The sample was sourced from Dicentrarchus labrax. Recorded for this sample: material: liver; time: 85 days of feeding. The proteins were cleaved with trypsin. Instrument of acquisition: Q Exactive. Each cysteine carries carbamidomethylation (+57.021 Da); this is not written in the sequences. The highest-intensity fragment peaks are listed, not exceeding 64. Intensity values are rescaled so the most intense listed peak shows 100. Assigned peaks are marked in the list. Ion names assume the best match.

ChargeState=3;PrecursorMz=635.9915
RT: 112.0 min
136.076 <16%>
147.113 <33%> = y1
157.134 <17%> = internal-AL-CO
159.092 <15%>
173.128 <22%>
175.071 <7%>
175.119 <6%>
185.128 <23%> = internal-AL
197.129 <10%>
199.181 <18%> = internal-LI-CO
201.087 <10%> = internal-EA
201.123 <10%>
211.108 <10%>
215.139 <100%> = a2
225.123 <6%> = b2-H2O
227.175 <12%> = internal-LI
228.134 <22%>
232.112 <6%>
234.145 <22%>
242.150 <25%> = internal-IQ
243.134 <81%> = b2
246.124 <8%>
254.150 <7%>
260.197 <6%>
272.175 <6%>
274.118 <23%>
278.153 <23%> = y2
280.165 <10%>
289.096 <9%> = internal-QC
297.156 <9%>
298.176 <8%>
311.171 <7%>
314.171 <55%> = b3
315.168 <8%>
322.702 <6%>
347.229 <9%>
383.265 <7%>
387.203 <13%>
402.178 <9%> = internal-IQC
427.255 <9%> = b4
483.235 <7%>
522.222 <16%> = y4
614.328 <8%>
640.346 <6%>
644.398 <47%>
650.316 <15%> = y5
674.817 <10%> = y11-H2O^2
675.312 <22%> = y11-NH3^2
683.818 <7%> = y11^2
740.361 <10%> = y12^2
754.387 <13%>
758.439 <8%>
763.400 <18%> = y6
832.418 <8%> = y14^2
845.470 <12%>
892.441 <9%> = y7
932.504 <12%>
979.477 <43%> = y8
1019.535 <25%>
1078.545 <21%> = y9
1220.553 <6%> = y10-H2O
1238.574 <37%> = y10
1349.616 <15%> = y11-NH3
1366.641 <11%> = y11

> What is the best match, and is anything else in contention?
1. LEALIQCVSELKDEMK (prob. 99%)
Probably co-isolated: VQSWIASISSSNPSLISK, charge 3, m/z 635.34; its peaks: b2 (228.134), y2 (234.145), b3 (315.168), y3 (347.229), b5 (614.328), y6 (644.398), y7 (758.439), y8 (845.470), y9 (932.504), y10 (1019.535)